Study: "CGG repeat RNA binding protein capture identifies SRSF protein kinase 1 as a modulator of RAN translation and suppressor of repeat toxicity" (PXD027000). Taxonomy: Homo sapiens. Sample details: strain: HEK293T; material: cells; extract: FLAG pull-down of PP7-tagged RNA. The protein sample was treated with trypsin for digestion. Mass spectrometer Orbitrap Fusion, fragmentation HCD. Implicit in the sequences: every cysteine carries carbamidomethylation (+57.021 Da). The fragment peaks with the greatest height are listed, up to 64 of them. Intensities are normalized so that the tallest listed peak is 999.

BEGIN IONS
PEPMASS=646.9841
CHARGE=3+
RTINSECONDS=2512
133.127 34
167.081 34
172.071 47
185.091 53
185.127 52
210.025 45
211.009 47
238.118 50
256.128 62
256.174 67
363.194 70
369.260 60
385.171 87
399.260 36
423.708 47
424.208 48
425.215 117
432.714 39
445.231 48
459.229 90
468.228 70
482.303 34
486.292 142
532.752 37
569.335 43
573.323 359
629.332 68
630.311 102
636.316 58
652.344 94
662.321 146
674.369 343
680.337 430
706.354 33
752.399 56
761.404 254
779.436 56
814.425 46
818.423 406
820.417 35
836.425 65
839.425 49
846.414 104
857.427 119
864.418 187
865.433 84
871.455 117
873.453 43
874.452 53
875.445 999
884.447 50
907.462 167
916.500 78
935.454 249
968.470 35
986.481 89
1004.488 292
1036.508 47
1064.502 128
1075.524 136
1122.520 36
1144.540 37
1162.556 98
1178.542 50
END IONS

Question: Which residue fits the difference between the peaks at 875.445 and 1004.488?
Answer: The distance between the peaks is 129.043, which fits the residue mass of glutamate (E), 129.043.

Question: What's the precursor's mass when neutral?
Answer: It is 1937.930 Da, since (m/z − 1.00728) × 3 gives that value.

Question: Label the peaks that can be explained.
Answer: [(185.13, "y1"), (399.26, "y3"), (486.29, "y4"), (573.32, "y5"), (674.37, "y6"), (761.40, "y7"), (818.42, "y8"), (875.45, "y9"), (1004.49, "y10"), (1075.52, "y11"), (1162.56, "y12"), (630.31, "y13^2"), (884.45, "y18^2"), (172.07, "b2"), (425.22, "b4"), (680.34, "b7"), (864.42, "b9"), (432.71, "b9^2"), (935.45, "b10"), (468.23, "b10^2"), (1064.50, "b11"), (532.75, "b11^2"), (1178.54, "b13"), (857.43, "y9-H2O"), (986.48, "y10-H2O"), (1144.54, "y12-H2O"), (662.32, "b7-H2O"), (846.41, "b9-H2O"), (423.71, "b9-H2O^2"), (459.23, "b10-H2O^2"), (652.34, "a7"), (836.43, "a9"), (907.46, "a10"), (1036.51, "a11"), (167.08, "internal-PS-H2O"), (185.09, "internal-PS"), (238.12, "internal-PGT-H2O"), (256.13, "internal-PGT"), (385.17, "internal-PSAE"), (424.21, "b9-H2O^2 13C")]

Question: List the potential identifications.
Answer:
1. GNSR[Label:13C(6)15N(4)]PGTPSAEGGSTSSTLR[Label:13C(6)15N(4)]	99%

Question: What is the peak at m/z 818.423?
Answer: The signal at m/z 818.423 corresponds to y8, namely the last 8 residues (GSTSSTLR), charge 1+.

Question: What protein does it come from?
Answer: General transcription factor IIF subunit 1 (GTF2F1, P35269), residues 383 to 402.

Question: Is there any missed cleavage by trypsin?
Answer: None present.